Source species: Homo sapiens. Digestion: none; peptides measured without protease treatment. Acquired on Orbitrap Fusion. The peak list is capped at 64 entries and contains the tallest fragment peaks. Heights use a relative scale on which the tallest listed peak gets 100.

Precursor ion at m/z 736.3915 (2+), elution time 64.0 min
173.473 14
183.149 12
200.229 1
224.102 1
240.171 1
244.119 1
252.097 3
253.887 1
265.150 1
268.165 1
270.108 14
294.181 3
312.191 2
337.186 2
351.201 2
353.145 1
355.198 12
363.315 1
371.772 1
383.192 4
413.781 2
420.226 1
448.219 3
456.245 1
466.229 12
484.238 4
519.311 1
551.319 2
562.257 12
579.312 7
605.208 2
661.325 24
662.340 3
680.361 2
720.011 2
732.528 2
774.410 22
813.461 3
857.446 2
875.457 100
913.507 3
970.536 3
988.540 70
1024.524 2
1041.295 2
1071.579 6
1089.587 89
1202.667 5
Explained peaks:
* 875.457 = y8
* 1089.587 = y10
* 988.540 = y9
* 661.325 = y6
* 774.410 = y7
* 270.108 = b3
* 466.229 = b5-18
* 562.257 = y5
* 355.198 = a4
* 579.312 = b6-18
* 1071.579 = y10-18
* 1202.667 = y11
* 484.238 = b5
* 383.192 = b4
* 252.097 = b3-18
* 294.181 = internal PIT-18
* 448.219 = y4
* 970.536 = y9-18
* 312.191 = internal PIT
* 857.446 = y8-18
* 680.361 = b7-18
* 268.165 = internal GPI
* 456.245 = a5
Plausible peptides:
* DGPITITIVNRDGT: 0.99
Modified residues: none; Formula: C62H106N18O23; Backbone bonds with an ion: 8 of 13; Neutral mass: 1470.768 Da